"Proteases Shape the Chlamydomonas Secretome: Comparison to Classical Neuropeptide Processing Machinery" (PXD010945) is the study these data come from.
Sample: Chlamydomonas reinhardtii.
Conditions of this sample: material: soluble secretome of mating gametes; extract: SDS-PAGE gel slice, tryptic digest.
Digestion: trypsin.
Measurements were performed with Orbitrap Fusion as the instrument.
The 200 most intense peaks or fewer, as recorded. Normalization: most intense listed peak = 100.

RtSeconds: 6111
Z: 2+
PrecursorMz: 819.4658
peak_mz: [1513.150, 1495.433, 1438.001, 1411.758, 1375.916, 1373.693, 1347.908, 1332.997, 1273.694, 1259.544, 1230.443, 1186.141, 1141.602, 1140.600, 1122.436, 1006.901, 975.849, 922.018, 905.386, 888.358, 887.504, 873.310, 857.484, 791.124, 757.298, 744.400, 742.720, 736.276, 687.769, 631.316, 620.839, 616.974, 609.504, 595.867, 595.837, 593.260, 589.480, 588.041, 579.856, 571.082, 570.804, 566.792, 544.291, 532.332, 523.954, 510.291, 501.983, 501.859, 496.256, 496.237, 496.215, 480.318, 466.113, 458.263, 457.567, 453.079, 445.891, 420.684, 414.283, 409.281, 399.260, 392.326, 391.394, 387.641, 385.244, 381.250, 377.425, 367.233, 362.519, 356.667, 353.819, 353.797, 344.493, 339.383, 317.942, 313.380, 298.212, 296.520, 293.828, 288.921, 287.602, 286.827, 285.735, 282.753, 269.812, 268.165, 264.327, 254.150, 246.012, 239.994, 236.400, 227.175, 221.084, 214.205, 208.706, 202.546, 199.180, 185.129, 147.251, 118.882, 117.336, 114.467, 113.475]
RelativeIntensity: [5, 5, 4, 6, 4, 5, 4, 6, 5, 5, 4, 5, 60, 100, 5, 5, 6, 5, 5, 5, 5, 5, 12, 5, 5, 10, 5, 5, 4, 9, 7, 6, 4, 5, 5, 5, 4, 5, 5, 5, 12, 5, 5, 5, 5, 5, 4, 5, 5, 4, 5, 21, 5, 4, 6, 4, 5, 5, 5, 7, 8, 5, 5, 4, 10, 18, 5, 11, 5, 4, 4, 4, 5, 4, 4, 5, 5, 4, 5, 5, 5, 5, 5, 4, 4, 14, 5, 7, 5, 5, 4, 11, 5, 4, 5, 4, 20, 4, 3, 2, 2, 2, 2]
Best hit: LIATVPADILEQAQR
Probability correct: 0.99
Theoretical neutral mass: 1636.9148 Da | Precursor error: +1.4 ppm | Matched intensity: 44% | Bonds covered: 7 of 14 | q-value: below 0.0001 | Protein match: DUF7880 domain-containing protein (CHLRE_16g684150v5, A8IS75) | Residues: 211-225 | Species: Chlamydomonas reinhardtii | Order not shown by the fragments: P6-D8, E11-R15
Annotated peaks: 631.316 y5, 744.400 y6, 857.484 y7, 1140.600 y10, 570.804 y10^2+, 1411.758 y13, 227.175 b2, 298.212 b3, 399.260 b4, 381.250 b4-H2O, 480.318 b5-H2O, 199.180 a2, 268.165 int(VPA), 385.244 int(IATV), 510.291 int(PADIL), 1141.602 y10 13C